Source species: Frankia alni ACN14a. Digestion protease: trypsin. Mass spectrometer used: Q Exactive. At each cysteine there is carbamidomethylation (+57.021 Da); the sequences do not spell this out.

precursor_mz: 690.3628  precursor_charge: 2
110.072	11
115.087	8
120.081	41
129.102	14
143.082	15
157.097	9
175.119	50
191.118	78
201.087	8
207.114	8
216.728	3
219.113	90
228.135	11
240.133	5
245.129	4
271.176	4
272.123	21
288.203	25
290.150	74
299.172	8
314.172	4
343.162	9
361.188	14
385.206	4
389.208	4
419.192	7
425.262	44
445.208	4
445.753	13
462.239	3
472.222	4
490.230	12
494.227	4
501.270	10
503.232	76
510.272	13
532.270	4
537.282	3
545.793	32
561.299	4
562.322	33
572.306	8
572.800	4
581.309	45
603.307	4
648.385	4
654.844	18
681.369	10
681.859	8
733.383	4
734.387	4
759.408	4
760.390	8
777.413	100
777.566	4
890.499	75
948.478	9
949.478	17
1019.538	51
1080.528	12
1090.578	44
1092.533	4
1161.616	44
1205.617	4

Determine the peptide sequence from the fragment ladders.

Since the precursor at m/z 690.3628 has charge 2+, its neutral mass is 1378.711 Da.

y ions, from the C-terminus, starting at water plus a proton (19.018):
y1 175.119: +156.101 = R
y2 288.203: +113.084 = L/I
y3 425.262: +137.059 = H
y4 562.322: +137.060 = H
y6 777.413: +215.091 = a gap consistent with N + T, or Q + S
y7 890.499: +113.086 = L/I
y8 1019.538: +129.039 = E
y9 1090.578: +71.040 = A
y10 1161.616: +71.038 = A
Step from the final y ion to the whole peptide (MH+): 218.10 = a gap consistent with A + F

b ladder, starting at 1.007 for a proton, read from the N-terminus:
b2 219.113: +218.106 = a gap consistent with A + F
b3 290.150: +71.037 = A
b4 361.188: +71.038 = A
b5 490.230: +129.042 = E
b? 1092.533: +602.303 = residues left unassigned
b? 1205.617: +113.084 = L/I
Last b ion to MH+ minus water: 156.09 = R

These singly charged ions give only part of the sequence: [218.106 Da]AAEL[215.091 Da]HHLR. Leu and Ile weigh the same, so both are written L.

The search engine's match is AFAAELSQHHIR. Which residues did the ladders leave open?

AF weighs 218.106, for the gap of 218.106.
SQ weighs 215.091, for the gap of 215.091.
Whole peptide: calculated 1378.711 Da, measured 1378.711.

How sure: 99%
Interpreted peaks:
777.413  y6
219.113  b2
191.118  a2
890.499  y7
290.150  b3
1019.538  y8
175.119  y1
581.309  y10++
425.262  y3
1161.616  y10
1090.578  y9
120.081  imm F
562.322  y4
545.793  y9++
288.203  y2
272.123  int. AAE
654.844  y11++
143.082  int. AA
361.188  b4
510.272  y8++
445.753  y7++
490.230  b5
110.072  imm H
501.270  y8-H2O++
760.390  y6-NH3
572.306  y10-H2O++
115.087  int. AA-CO
201.087  int. AE
419.192  int. FAAE
1092.533  b10
389.208  y6++
385.206  int. AAEL
759.408  y6-H2O
314.172  int. AEL
1205.617  b11
271.176  y2-NH3
472.222  b5-H2O
572.800  y10-NH3++
462.239  a5
537.282  y9-NH3++